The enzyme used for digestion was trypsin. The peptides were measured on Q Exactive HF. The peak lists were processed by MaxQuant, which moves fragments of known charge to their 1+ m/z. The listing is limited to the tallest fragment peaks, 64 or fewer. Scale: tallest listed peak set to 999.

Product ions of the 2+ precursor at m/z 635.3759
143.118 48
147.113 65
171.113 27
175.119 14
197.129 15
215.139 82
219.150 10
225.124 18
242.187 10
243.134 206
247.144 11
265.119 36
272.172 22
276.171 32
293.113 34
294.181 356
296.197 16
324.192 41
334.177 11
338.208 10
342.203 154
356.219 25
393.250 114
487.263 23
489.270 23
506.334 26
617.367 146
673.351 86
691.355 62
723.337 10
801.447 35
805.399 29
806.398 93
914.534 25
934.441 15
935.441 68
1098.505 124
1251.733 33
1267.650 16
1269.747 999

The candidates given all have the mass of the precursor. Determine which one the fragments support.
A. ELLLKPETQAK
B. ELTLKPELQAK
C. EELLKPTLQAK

ELLLKPETQAK (A).

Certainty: very high, 99%
Annotation: 147.11 = y(1), 673.35 = y(6), 801.45 = y(7), 914.53 = y(8), 243.13 = b(2), 356.22 = b(3), 225.12 = b(2)-H2O, 338.21 = b(3)-H2O, 215.14 = a(2), 1269.75 = precursor